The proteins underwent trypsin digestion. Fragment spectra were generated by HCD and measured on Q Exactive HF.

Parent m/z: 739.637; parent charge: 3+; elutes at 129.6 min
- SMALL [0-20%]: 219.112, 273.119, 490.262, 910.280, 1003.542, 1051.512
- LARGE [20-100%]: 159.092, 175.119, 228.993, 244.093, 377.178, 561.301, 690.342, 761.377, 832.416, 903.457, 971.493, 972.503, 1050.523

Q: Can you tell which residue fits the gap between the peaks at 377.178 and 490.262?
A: The spacing comes out at 113.084. That corresponds to leucine or isoleucine (L/I), residue mass 113.084.

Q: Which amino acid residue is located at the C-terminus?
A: It is arginine (R).

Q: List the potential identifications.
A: DQSDC[Carbamidomethyl]GSC[Carbamidomethyl]WAFAAAEAISDR
How sure: almost certain, 99%

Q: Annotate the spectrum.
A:
* 175.119 = y1
* 377.178 = y3
* 490.262 = y4
* 561.301 = y5
* 690.342 = y6
* 761.377 = y7
* 832.416 = y8
* 903.457 = y9
* 1050.523 = y10
* 244.093 = b2
* 273.119 = y2-NH3
* 219.112 = int. AF
* 159.092 = immonium W

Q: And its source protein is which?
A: Cathepsin B-like cysteine proteinase 5 (cpr-5, P43509), residues 103 to 122.